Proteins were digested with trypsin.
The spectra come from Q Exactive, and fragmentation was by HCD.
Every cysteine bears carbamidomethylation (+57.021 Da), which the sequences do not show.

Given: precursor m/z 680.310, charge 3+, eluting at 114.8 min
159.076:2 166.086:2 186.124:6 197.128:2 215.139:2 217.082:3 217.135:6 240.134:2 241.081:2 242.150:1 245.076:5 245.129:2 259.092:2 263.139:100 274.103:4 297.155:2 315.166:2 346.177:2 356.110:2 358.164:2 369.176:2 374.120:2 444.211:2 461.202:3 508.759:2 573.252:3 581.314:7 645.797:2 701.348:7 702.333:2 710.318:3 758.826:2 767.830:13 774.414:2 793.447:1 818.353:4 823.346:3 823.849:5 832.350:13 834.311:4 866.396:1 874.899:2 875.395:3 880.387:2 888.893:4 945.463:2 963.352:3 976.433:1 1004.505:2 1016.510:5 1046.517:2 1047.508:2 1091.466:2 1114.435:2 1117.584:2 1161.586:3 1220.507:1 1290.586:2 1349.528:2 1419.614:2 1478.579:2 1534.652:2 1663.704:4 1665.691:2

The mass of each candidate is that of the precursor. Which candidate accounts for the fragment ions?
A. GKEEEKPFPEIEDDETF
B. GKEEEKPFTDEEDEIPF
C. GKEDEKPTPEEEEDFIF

(B)
Per candidate, the matched b and y ions number 7 for A, 18 for B and 3 for C.

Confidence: confident, 99%
Peak labels: 166.086 y(1), 263.139 y(2), 186.124 b(2), 315.166 b(3), 444.211 b(4), 573.252 b(5), 701.348 b(6), 945.463 b(8), 1046.517 b(9), 1290.586 b(11), 645.797 b(11)^2+, 1419.614 b(12), 710.318 b(12)^2+, 1534.652 b(13), 767.830 b(13)^2+, 1663.704 b(14), 832.350 b(14)^2+, 888.893 b(15)^2+, 245.129 y(2)-H2O, 297.155 b(3)-H2O, 758.826 b(13)-H2O^2+, 823.346 b(14)-H2O^2+, 823.849 b(14)-NH3^2+, 880.387 b(15)-NH3^2+, 217.082 TD internal, 241.081 EE-H2O internal, 245.076 DE internal, 259.092 EE internal, 346.177 PFT internal, 356.110 DEE-H2O internal, 374.120 DEE internal, 461.202 PFTD internal